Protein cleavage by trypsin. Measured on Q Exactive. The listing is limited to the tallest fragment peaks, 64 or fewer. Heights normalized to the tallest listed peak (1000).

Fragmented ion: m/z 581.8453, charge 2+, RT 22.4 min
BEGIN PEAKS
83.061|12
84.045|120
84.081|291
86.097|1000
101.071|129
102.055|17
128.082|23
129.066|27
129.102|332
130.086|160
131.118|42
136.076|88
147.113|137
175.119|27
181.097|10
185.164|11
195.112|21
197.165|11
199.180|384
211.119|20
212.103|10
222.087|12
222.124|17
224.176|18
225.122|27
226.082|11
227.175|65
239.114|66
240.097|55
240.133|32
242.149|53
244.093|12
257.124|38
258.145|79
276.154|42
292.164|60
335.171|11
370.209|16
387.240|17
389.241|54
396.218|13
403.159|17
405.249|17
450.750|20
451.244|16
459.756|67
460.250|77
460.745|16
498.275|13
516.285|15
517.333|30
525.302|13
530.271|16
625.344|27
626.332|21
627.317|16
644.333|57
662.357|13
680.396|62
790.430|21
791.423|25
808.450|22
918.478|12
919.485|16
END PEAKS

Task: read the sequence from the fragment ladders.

Charge 2+ and m/z 581.8453 put the neutral mass of the precursor at 1161.676 Da.

We read the y series from the C-terminus, starting from water plus a proton (19.018):
y1 147.113: +128.095 = K
y2 276.154: +129.041 = E
y3 389.241: +113.087 = L/I
y4 517.333: +128.092 = K
y5 680.396: +163.063 = Y
y6 808.450: +128.054 = Q
Step from the final y ion to the whole peptide (MH+): 354.23 = an open gap

Together the steps give [354.23]QYKLEK, with each open stretch written as its mass. I and L are not distinguished.

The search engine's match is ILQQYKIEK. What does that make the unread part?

354.23: ILQ, 354.227 by calculation
The peptide's calculated mass is 1161.676 Da.

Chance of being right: 0.99
Marked peaks: 84.05 is Imm-E-H2O, 84.08 is Imm-K-NH3, 86.10 is Imm-L/I, 101.07 is Imm-Q, 102.06 is Imm-E, 129.10 is y1-H2O, 130.09 is y1-NH3, 136.08 is Imm-Y, 147.11 is y1, 199.18 is a2, 227.18 is b2, 242.15 is int(LQ), 257.12 is int(QQ), 258.15 is y2-H2O, 276.15 is y2, 292.16 is int(YK), 370.21 is int(LQQ), 389.24 is y3, 396.22 is y6-NH3^2, 405.25 is int(YKI), 459.76 is y7-H2O^2, 460.25 is y7-NH3^2, 517.33 is y4, 525.30 is y8^2, 680.40 is y5, 791.42 is y6-NH3, 808.45 is y6, 919.49 is y7-NH3